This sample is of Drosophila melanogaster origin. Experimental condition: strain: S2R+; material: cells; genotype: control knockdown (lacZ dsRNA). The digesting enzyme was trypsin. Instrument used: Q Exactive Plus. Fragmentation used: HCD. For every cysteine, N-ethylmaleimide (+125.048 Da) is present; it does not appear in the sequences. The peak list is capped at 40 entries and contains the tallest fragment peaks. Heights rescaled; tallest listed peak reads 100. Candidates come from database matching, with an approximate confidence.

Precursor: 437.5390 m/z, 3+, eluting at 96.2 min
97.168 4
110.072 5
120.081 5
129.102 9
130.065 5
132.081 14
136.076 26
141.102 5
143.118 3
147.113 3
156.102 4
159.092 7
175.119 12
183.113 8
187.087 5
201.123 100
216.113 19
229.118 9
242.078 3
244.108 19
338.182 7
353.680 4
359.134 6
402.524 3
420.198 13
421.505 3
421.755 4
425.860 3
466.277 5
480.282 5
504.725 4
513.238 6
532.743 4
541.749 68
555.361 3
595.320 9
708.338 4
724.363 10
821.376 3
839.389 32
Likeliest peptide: DLGWDEEKYR (near certain)
Mods: none; Formula: C58H83N15O20; Backbone bonds with an ion: 8 of 9; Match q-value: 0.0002; Residues the ladder does not order: D1-L2
Fragment assignments:
y1	175.12
y2	338.18
y3	466.28
y4	595.32
y5	724.36
y6	839.39
y6++	420.20
y7++	513.24
y8++	541.75
b2	229.12
y5-H2O++	353.68
y6-H2O	821.38
y7-NH3++	504.73
y8-H2O++	532.74
a2	201.12
int. GW-CO	216.11
int. GW	244.11
int. GWD	359.13
immonium Y	136.08
immonium W	159.09